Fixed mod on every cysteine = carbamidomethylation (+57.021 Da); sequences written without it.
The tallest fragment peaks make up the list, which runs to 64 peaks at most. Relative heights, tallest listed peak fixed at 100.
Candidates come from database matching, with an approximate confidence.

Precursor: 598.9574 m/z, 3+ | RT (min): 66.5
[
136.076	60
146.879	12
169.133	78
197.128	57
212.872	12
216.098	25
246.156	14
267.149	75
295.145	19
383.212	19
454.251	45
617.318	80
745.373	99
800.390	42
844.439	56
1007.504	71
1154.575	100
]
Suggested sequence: TNDNPVFYVQYAHAR
P(correct): 99%
Modified residues: none
Formula: C81H115N23O24
Error: +1.0 ppm
Intensity explained: 82%
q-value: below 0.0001
Observed mass: 1793.850 Da
Residues whose order the peaks leave open: T1-N2, D3-V6, A14-R15
Labelled peaks: 246.16 -> y2, 383.21 -> y3, 454.25 -> y4, 617.32 -> y5, 745.37 -> y6, 844.44 -> y7, 1007.50 -> y8, 1154.58 -> y9, 216.10 -> b2, 169.13 -> internal PV-CO, 197.13 -> internal PV, 136.08 -> imm. Y

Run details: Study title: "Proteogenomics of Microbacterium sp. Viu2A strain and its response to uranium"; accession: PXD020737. The sample material stems from Microbacterium sp. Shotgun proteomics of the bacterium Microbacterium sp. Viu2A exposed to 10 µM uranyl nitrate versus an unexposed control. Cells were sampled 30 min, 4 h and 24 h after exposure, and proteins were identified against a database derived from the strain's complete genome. Conditions of this sample: strain: Viu2A. Protease used: trypsin. Mass spectrometer: Q Exactive HF.